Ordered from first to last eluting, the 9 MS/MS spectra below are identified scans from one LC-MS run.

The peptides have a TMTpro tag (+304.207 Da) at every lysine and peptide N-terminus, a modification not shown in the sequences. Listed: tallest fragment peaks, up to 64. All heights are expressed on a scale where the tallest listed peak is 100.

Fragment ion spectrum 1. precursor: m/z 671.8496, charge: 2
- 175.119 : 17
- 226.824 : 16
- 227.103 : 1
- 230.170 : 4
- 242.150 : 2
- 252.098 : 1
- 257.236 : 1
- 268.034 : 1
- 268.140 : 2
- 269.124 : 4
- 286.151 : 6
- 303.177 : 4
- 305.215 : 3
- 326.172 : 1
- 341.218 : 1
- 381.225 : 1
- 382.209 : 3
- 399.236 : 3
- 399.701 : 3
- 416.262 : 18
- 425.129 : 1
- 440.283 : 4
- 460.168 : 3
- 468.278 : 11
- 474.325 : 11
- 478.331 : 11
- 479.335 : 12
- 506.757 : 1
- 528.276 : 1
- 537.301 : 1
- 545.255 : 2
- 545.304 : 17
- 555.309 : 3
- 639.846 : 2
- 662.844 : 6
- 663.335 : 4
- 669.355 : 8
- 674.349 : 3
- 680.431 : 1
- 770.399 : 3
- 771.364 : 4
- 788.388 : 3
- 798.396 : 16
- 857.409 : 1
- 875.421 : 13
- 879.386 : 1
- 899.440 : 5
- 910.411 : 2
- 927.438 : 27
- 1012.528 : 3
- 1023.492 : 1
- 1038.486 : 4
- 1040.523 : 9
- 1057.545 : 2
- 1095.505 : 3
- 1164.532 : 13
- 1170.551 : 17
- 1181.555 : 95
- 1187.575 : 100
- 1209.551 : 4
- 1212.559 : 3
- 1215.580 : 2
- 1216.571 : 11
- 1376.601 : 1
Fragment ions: [(175.119, "y1"), (286.151, "y2-NH3"), (303.177, "y2"), (305.215, "tag ion"), (399.236, "y3-NH3"), (416.262, "y3"), (440.283, "a1"), (460.168, "internal-SNEE"), (468.278, "b1"), (528.276, "y4-NH3"), (537.301, "b2-H2O"), (545.304, "y4"), (555.309, "b2"), (662.844, "precursor-H2O++"), (663.335, "precursor-NH3++"), (669.355, "b3"), (674.349, "y5"), (770.399, "a4"), (771.364, "y6-NH3"), (788.388, "y6"), (798.396, "b4"), (857.409, "y7-H2O"), (875.421, "y7"), (899.440, "a5"), (910.411, "b5-NH3"), (927.438, "b5"), (1012.528, "a6"), (1023.492, "b6-NH3"), (1040.523, "b6")]
Likeliest peptide: YSNEELQR
Est. probability: 99%
Modifications: only the fixed ones
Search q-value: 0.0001
Order not shown by the fragments: none

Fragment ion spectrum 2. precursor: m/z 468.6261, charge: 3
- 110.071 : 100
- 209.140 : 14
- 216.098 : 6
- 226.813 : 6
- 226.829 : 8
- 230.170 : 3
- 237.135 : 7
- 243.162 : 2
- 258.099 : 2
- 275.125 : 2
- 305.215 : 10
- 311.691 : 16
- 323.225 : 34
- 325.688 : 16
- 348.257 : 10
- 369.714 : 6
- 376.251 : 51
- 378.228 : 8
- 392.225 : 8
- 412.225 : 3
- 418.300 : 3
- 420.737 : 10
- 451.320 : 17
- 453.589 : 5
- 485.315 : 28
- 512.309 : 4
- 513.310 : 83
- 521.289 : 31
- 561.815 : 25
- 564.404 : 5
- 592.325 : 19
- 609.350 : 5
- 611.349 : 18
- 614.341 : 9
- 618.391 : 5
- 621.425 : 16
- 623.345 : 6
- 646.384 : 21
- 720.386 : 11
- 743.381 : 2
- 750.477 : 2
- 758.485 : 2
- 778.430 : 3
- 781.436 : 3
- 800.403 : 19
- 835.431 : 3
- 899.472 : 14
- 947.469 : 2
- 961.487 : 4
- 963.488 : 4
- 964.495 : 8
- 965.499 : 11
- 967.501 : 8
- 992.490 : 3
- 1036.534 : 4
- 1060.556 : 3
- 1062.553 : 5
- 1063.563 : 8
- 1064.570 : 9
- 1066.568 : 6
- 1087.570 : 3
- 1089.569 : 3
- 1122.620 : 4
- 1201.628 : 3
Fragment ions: [(110.071, "H immonium"), (305.215, "tag ion"), (392.225, "b5++"), (412.225, "b6-NH3++"), (418.300, "b1"), (420.737, "b6++"), (451.320, "y1"), (564.404, "y2"), (618.391, "a4"), (621.425, "y3"), (646.384, "b4"), (758.485, "y4")]
Likeliest peptide: LGGNHGIK
Est. probability: 95%
Modifications: only the fixed ones
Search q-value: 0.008
Order not shown by the fragments: G2-N4

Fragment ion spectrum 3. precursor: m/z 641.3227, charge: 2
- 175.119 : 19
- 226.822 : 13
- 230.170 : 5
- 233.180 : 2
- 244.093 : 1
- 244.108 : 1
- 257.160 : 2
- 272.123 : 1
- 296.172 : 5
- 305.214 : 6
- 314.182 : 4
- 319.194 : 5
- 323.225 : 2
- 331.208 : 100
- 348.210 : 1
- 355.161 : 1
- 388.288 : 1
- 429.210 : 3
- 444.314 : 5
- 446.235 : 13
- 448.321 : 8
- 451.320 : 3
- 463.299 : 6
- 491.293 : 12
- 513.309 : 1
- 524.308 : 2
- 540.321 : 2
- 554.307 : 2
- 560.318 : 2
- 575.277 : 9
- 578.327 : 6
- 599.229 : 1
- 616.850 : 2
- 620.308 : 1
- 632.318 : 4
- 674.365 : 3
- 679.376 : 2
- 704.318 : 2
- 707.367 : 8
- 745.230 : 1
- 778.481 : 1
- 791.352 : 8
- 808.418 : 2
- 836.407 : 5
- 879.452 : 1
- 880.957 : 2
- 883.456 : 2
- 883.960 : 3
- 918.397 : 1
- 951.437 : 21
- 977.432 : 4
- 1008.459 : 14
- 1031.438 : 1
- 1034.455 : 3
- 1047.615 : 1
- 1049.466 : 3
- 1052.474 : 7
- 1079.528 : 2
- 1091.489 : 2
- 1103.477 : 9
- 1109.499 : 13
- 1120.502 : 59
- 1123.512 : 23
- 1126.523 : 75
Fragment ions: [(175.119, "y1"), (257.160, "y2-NH3"), (272.123, "internal-DGV"), (305.214, "tag ion"), (314.182, "y3-NH3"), (331.208, "y3"), (429.210, "y4-NH3"), (446.235, "y4"), (463.299, "a1"), (491.293, "b1"), (560.318, "b2-H2O"), (575.277, "y5"), (578.327, "b2"), (632.318, "precursor-H2O++"), (679.376, "a3"), (704.318, "y6"), (707.367, "b3"), (791.352, "y7"), (808.418, "a4"), (836.407, "b4"), (951.437, "b5"), (1008.459, "b6")]
Likeliest peptide: WSEEDGVR
Est. probability: 99%
Modifications: only the fixed ones
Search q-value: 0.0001
Order not shown by the fragments: none

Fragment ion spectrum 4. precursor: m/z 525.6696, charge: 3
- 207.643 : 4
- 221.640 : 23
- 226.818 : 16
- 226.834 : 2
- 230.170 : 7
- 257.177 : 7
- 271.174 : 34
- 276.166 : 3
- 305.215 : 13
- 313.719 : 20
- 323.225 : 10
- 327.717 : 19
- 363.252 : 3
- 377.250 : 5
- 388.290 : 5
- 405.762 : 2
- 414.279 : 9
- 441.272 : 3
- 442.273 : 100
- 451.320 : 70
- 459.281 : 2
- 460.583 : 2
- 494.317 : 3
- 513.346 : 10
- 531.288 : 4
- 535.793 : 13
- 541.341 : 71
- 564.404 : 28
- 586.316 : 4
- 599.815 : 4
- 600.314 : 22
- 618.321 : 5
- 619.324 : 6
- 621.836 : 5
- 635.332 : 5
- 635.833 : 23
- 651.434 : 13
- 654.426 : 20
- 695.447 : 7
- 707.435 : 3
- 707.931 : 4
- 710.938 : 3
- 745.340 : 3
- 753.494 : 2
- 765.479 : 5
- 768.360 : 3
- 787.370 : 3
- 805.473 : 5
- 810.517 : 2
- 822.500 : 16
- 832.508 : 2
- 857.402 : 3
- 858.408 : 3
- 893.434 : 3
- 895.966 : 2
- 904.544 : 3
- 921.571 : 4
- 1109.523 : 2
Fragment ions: [(221.640, "b1++"), (271.174, "b2++"), (305.215, "tag ion"), (327.717, "b3++"), (377.250, "b4++"), (405.762, "b5++"), (414.279, "a1"), (442.273, "b1"), (451.320, "y1"), (513.346, "a2"), (541.341, "b2"), (564.404, "y2"), (651.434, "y3"), (654.426, "b3"), (753.494, "b4"), (765.479, "y4"), (805.473, "y5-NH3"), (810.517, "b5"), (822.500, "y5"), (904.544, "y6-NH3"), (921.571, "y6")]
Likeliest peptide: HVIVGNSLK
Est. probability: 99%
Modifications: only the fixed ones
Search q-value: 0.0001
Order not shown by the fragments: none

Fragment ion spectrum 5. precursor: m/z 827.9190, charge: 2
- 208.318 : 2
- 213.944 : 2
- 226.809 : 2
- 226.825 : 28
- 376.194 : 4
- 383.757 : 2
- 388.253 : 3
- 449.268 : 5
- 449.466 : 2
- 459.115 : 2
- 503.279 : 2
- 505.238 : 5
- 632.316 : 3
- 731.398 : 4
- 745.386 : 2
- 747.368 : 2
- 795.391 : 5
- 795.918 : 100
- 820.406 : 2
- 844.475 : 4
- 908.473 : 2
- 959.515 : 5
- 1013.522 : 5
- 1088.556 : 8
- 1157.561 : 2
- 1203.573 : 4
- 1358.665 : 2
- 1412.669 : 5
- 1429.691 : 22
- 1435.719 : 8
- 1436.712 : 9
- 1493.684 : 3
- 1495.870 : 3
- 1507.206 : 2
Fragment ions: [(376.194, "y3"), (503.279, "b2-CH4SO"), (505.238, "y4"), (747.368, "y6"), (795.391, "b4"), (795.918, "precursor-CH4SO++"), (844.475, "b5-CH4SO"), (908.473, "b5"), (959.515, "y8"), (1088.556, "y9"), (1203.573, "y10")]
Likeliest peptide: M[+15.9949]DEVLLEENSR
Est. probability: 90%
Modifications: oxidation on M1
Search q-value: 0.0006
Order not shown by the fragments: L6-E7, N9-R11

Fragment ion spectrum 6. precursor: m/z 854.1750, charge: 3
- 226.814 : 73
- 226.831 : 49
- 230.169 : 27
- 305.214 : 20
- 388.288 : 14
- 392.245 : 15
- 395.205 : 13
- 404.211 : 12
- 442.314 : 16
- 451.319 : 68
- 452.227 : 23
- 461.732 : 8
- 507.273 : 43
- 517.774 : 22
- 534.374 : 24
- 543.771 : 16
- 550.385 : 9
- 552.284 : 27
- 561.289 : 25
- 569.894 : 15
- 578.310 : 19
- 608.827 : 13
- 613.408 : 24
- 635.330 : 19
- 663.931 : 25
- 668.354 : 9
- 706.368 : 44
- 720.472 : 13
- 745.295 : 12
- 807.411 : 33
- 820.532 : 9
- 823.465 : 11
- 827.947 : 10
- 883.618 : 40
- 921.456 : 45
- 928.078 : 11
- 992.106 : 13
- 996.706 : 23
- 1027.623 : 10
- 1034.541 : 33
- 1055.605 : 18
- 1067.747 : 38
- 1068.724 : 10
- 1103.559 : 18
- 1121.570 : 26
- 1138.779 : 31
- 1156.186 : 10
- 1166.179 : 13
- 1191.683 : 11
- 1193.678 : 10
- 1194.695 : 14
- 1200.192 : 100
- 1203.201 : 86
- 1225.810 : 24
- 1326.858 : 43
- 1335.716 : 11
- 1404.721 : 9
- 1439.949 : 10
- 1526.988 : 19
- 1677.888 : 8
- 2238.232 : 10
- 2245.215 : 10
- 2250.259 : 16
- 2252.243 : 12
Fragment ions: [(305.214, "tag ion"), (392.245, "b1"), (442.314, "y2++"), (451.319, "y1"), (507.273, "b2"), (534.374, "y4++"), (569.894, "y5++"), (578.310, "b3"), (613.408, "y6++"), (635.330, "b4"), (663.931, "y7++"), (706.368, "b5"), (720.472, "y8++"), (807.411, "b6"), (820.532, "y10++"), (883.618, "y2"), (921.456, "b7"), (928.078, "y12++"), (992.106, "y14++"), (996.706, "y3"), (1027.623, "y15++"), (1034.541, "b8"), (1055.605, "b16++"), (1067.747, "y4"), (1103.559, "b9-H2O"), (1121.570, "b9"), (1138.779, "y5"), (1225.810, "y6"), (1326.858, "y7"), (1335.716, "b11"), (1404.721, "b12-H2O"), (1439.949, "y8"), (1677.888, "b15")]
Likeliest peptide: SDAGATNLSITSAALKK
Est. probability: 99%
Modifications: only the fixed ones
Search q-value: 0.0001
Order not shown by the fragments: none

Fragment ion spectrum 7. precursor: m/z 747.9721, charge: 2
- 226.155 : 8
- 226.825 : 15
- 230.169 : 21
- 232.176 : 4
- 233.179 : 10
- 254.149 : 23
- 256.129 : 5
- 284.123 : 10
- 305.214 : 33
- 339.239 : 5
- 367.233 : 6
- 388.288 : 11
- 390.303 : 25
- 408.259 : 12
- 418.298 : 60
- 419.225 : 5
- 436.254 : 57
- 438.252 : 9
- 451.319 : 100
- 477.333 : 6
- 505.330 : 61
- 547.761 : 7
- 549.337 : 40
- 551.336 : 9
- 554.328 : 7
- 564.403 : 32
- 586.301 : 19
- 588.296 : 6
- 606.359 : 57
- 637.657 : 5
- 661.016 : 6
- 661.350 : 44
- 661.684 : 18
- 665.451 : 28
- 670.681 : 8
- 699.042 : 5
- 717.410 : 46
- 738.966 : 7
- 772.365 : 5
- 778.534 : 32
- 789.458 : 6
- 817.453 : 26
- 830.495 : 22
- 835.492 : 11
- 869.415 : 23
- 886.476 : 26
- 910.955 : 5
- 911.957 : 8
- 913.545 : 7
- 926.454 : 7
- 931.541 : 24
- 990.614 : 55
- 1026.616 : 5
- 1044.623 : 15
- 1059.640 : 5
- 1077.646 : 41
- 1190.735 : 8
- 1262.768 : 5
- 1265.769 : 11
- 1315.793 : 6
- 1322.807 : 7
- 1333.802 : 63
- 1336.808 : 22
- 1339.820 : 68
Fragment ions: [(305.214, "tag ion"), (390.303, "a1"), (418.298, "b1"), (451.319, "y1"), (477.333, "a2"), (505.330, "b2"), (564.403, "y2"), (665.451, "y3"), (717.410, "b4"), (738.966, "precursor-H2O++"), (778.534, "y4"), (830.495, "b5"), (931.541, "b6"), (990.614, "y6"), (1026.616, "b7-H2O"), (1044.623, "b7"), (1059.640, "y7-H2O"), (1077.646, "y7")]
Likeliest peptide: LSPDLTLK
Est. probability: 99%
Modifications: only the fixed ones
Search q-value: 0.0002
Order not shown by the fragments: P3-D4

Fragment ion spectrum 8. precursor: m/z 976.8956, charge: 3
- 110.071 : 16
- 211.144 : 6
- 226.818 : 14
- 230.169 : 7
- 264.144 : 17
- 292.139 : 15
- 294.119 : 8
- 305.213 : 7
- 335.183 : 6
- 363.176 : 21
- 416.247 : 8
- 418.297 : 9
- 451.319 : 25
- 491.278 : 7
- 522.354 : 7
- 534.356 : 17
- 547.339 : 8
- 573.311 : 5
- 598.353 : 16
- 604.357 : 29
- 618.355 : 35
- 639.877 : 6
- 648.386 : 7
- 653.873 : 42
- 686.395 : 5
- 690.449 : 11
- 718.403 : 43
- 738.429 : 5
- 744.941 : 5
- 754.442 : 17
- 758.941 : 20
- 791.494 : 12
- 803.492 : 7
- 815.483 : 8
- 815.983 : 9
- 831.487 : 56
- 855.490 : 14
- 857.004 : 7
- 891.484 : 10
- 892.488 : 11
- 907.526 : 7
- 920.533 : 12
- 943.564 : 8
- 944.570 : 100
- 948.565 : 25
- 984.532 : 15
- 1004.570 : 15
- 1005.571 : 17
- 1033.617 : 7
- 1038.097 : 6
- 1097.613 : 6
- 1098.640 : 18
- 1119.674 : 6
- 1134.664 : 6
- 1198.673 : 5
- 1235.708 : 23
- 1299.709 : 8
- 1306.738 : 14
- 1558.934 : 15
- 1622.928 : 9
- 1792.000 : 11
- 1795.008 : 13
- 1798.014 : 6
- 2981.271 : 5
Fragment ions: [(110.071, "H immonium"), (211.144, "internal-LP"), (292.139, "internal-PGH"), (305.213, "tag ion"), (363.176, "internal-PGHA"), (451.319, "y1"), (491.278, "b2"), (534.356, "y2-CH4SO"), (573.311, "internal-PGHAPL"), (598.353, "y2"), (604.357, "b3"), (618.355, "b9++"), (653.873, "b10++"), (690.449, "y4-CH4SO"), (718.403, "b4"), (754.442, "y4"), (758.941, "b12++"), (791.494, "y5-CH4SO"), (803.492, "a5"), (815.483, "b13++"), (815.983, "b13++ 13C"), (831.487, "b5"), (855.490, "y5"), (857.004, "b14-H2O++"), (907.526, "b15-H2O++"), (920.533, "y6-CH4SO"), (944.570, "b6"), (984.532, "y6"), (1033.617, "y7-CH4SO"), (1097.613, "y7"), (1098.640, "b8"), (1134.664, "y8-CH4SO"), (1198.673, "y8"), (1235.708, "b9"), (1299.709, "y9"), (1306.738, "b10"), (1558.934, "y12-CH4SO"), (1622.928, "y12")]
Likeliest peptide: GELNILPGHAPLITTLETGVM[+15.9949]K
Est. probability: 99%
Modifications: oxidation on M21
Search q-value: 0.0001
Order not shown by the fragments: G1-E2, P7-G8, P11-L12, G19-V20

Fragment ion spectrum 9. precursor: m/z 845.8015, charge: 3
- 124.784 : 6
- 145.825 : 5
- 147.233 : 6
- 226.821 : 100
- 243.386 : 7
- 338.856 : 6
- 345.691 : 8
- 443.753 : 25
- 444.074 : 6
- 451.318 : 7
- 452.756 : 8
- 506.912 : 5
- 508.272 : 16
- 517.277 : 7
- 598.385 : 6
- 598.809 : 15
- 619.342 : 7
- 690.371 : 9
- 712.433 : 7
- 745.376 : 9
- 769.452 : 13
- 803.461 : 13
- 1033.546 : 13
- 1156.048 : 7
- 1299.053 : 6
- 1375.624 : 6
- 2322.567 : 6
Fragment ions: [(451.318, "y1"), (598.385, "y2"), (619.342, "b3"), (690.371, "b4"), (712.433, "y3"), (769.452, "y4"), (803.461, "b5"), (1033.546, "b7")]
Likeliest peptide: NEAALTEYLLSSGLGNFK
Est. probability: 90%
Modifications: only the fixed ones
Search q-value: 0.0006
Order not shown by the fragments: N1-A3, T6-E7, Y8-L14

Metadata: Sample origin: Bdellovibrio bacteriovorus HD100. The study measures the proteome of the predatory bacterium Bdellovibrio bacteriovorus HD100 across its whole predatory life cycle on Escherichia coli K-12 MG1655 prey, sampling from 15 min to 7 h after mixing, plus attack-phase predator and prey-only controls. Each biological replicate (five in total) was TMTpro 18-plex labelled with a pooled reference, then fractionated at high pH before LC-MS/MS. The sample: strain: HD100 and K-12 MG1655; material: cell pellet; genotype: wild type; medium: Ca/HEPES buffer. Enzyme used for proteolysis: trypsin. The measurements were made on Orbitrap Fusion Lumos.